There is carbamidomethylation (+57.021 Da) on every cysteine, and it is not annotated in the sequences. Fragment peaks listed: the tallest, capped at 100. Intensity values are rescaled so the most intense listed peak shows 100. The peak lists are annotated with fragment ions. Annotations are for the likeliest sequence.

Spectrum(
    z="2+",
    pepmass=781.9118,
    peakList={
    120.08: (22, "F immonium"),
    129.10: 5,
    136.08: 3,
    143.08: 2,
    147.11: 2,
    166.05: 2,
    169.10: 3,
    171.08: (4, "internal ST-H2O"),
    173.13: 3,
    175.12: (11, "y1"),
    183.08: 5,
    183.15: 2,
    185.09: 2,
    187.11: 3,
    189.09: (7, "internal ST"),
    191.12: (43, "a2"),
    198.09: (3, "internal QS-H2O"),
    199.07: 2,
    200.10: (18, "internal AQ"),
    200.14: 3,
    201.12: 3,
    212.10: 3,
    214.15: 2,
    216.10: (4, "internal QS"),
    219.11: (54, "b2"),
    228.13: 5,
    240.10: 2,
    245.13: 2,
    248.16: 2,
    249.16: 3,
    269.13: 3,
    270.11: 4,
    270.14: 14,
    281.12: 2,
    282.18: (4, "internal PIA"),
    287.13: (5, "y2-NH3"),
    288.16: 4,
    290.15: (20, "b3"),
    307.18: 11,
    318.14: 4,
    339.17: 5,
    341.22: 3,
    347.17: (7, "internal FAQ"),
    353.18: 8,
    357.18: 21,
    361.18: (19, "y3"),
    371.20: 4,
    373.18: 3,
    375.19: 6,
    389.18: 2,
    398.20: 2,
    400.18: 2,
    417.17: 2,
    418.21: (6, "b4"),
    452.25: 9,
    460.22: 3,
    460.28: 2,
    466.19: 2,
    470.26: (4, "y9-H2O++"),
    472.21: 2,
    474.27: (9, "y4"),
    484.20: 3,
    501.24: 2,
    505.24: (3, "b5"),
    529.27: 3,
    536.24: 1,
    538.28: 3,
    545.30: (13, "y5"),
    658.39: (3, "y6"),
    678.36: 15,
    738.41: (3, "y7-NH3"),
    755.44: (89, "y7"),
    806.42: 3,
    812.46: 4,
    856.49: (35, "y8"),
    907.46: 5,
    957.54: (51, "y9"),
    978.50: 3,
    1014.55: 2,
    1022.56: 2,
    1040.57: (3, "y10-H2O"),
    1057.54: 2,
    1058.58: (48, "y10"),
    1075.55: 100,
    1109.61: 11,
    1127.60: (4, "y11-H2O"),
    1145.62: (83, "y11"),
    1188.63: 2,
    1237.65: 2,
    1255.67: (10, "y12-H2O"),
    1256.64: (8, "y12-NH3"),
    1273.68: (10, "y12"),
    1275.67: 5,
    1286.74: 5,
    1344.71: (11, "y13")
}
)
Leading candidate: AFAQSTTTPIALGER
Estimated confidence: confident
Modified residues: none
Molecular formula: C68H111N19O23
Calculated monoisotopic mass: 1561.8100 Da
Precursor error: -0.6 ppm
Explained intensity: 64%
Precursor neutral mass: 1561.809 Da
Order not shown by the fragments: A1-F2, G13-E14

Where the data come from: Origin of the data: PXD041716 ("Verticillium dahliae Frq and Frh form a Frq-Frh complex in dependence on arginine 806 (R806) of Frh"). Species: Verticillium dahliae JR2. Sample details: strain: JR2; material: mycelium; medium: simulated xylem medium; time: 2 days; extract: GFP pull-down eluate. Peptides were generated by digestion with trypsin. Instrument for these spectra: Q Exactive HF. Processing: isotope clusters collapsed and converted to charge 1; other peaks left as measured.